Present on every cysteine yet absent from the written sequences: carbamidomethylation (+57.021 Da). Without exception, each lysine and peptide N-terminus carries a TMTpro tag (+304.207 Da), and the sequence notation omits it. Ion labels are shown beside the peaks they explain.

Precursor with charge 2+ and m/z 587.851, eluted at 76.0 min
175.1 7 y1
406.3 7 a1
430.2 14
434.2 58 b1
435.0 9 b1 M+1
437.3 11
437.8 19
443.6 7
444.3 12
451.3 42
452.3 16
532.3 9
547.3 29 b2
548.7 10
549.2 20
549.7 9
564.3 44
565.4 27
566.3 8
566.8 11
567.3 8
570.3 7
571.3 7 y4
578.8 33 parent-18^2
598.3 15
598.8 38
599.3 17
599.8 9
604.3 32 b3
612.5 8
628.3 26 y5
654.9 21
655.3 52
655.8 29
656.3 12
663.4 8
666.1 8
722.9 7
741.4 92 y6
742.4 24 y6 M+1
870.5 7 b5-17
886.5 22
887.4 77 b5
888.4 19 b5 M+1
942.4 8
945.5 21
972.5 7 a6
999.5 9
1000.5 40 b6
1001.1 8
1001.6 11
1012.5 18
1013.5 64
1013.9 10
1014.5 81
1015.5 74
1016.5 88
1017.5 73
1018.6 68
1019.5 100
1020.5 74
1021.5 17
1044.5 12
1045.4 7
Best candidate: EIGPWLR [95%]
Mods: only the fixed ones | Monoisotopic mass: 1173.6831 Da | Backbone bonds with an ion: 5 of 6 | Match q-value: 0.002 | Neutral mass: 1173.687 Da | Residues the ladder does not order: P4-W5

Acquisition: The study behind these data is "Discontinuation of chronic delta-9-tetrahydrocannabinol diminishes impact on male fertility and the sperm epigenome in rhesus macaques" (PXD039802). Sample from Macaca mulatta. Conditions of this sample: run type: fraction series; material: seminal fluid; mixed conditions: pre-THC, moderate THC, heavy THC and post-discontinuation samples plus pooled reference. The digesting enzyme was trypsin. Run on Orbitrap Fusion. Low-resolution MS/MS; allow 0.5 m/z on fragment masses.